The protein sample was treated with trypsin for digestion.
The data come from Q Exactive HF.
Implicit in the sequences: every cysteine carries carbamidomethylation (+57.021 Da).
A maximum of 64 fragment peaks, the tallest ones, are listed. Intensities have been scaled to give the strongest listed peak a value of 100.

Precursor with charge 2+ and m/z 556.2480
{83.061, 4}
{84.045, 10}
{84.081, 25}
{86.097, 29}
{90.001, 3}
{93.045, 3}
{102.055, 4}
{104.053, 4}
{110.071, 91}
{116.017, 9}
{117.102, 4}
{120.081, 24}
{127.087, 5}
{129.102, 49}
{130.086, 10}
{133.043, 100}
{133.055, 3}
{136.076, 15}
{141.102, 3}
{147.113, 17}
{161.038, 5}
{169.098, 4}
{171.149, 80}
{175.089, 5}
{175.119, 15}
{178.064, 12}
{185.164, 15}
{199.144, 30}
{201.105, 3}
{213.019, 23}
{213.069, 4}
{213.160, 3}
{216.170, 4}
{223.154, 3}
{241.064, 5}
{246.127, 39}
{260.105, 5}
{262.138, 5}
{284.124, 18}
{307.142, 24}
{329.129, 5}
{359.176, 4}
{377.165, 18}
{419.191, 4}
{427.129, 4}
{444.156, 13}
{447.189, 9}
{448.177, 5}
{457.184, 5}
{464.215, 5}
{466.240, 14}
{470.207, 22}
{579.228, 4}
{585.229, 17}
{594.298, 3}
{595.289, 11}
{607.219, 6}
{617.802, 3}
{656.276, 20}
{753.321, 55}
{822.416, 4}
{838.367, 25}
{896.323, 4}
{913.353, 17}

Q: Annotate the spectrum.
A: y1 at 147.11, y2 at 307.14, y3 at 470.21, y4 at 585.23, y5 at 656.28, y6 at 753.32, y6++ at 377.17, y7 at 913.35, y7++ at 457.18, b2 at 199.14, b3 at 359.18, y1-H2O at 129.10, y1-NH3 at 130.09, y7-NH3 at 896.32, y7-H2O++ at 448.18, a2 at 171.15, int PAD at 284.12, int CPA at 329.13, int CPAD at 444.16, int PADY at 447.19, int PADYC at 607.22, Imm-K-NH3 at 84.08, Imm-C(cam) at 133.04, Imm-Y at 136.08

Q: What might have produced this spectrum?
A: VVCPADYCK
Assignment confidence: very high
Alternative assignments: none

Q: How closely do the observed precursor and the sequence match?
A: Error -2.1 ppm vs. calculated m/z 556.2492.